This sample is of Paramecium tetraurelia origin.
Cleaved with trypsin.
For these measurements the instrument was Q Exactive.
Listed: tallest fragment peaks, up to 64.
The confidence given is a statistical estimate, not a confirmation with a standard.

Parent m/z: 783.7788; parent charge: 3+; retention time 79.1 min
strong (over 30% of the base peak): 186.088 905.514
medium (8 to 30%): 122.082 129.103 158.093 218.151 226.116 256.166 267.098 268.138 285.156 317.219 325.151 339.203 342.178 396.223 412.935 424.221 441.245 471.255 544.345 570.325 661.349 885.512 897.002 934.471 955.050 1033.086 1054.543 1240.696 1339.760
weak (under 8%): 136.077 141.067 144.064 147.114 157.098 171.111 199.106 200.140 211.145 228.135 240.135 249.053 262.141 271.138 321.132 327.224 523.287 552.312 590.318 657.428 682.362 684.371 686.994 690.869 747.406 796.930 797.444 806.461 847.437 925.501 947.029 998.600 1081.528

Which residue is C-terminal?
The residue is lysine (K).

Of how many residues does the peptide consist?
Length: 23 residues.

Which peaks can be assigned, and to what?
y1: 147.11
y2: 218.15
y3: 317.22
y5: 544.35
y6: 657.43
y8: 885.51
y9: 998.60
y11: 1240.70
y12: 1339.76
y15²⁺: 806.46
y17²⁺: 905.51
y18²⁺: 955.05
y20²⁺: 1033.09
b2: 186.09
b3: 285.16
b4: 342.18
b5: 441.25
y1-H2O: 129.10
y2-H2O: 200.14
y17-NH3²⁺: 897.00
b4-NH3: 325.15
b5-NH3: 424.22
b6-NH3: 523.29
a2: 158.09
VG internal: 157.10
AV internal: 171.11
PT internal: 199.11
IN internal: 228.14
VGV internal: 256.17
PTSGK internal: 471.26
PTSGKV internal: 570.33

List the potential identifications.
{"NAVGVVPTSGKVNQINNINLVAK": "firm, 99%"}

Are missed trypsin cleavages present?
Yes, 1; the enzyme did not cut after K11.